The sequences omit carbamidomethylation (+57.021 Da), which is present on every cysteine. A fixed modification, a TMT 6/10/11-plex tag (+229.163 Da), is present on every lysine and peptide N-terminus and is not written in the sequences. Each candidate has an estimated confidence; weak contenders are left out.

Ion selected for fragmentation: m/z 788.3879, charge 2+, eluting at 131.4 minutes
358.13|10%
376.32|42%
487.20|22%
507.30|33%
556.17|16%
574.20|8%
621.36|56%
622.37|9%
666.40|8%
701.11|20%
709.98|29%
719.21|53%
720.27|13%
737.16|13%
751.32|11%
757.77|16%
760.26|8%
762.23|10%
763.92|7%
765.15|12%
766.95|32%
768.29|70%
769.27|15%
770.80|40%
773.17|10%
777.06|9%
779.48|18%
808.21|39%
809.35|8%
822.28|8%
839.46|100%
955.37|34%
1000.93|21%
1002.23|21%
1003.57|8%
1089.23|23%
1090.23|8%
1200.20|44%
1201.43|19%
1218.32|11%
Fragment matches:
y3-NH3 358.13
b3 621.36
b3 isotope 622.37
b4-NH3 751.32
b4 768.29
b4 isotope 769.27
prec-H2O(2+) 779.48
y7 808.21
y7 isotope 809.35
y8 955.37
Top candidate: YIDFCESGLSR (prob. 65%); else DTEHSRNSSASR (prob. 5%)
Neutral mass: 1574.761 Da

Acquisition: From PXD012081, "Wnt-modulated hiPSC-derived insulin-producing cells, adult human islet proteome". The sample is from Homo sapiens. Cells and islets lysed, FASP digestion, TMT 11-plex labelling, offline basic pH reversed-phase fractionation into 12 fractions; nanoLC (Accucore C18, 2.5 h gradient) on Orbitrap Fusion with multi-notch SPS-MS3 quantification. Digestion of the proteins employed trypsin. Instrument: Orbitrap Fusion, CID. The fragment scans are low resolution (about ±0.5 m/z).